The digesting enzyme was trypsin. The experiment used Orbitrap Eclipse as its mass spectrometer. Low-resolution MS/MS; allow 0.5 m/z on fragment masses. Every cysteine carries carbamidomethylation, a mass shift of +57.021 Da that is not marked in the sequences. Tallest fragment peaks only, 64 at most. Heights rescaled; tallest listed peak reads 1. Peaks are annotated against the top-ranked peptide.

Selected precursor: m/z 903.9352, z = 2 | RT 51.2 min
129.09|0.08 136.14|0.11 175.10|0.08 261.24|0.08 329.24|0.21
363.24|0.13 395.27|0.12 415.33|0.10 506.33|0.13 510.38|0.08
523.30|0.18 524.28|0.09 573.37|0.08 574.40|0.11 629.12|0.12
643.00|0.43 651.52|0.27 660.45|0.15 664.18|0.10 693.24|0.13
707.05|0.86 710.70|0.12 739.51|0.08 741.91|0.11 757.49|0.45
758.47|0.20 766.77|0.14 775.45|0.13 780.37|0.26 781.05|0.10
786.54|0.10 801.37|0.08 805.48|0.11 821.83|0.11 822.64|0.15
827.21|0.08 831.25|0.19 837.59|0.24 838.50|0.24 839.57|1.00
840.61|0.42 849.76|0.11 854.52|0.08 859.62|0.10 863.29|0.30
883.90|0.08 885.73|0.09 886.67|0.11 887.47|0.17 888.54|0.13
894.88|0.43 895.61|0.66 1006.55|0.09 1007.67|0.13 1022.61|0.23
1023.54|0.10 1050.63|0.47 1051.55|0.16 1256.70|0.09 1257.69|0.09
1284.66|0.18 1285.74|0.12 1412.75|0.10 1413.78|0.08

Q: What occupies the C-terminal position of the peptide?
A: That is lysine (K).

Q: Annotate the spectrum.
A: 395.27 y3 +FTK, 523.30 y4 +Q, 660.45 y5 +H, 757.49 y6 +P, 329.24 b3 +RGD, 786.54 b6 +FFY, 887.47 b7 +T, 1050.63 b8 +Y, 574.40 b9(2+) +P, 1284.66 b10 +H, 643.00 b10(2+), 1412.75 b11 +Q, 707.05 b11(2+), 506.33 y4-NH3, 739.51 y6-H2O, 1256.70 a10, 129.09 a1 or y1-H2O, 894.88 parent-H2O(2+), 136.14 immonium Y, 1051.55 b8+i, 1285.74 b10+i, 1413.78 b11+i

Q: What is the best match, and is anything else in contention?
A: RGDFFYTYPHQFTK
Assignment confidence: high, 99%

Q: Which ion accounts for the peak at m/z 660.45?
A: The annotation at m/z 660.45 is y5, which stands for the last 5 residues (HQFTK), charge 1+.

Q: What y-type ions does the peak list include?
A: y3, y4, y5 and y6.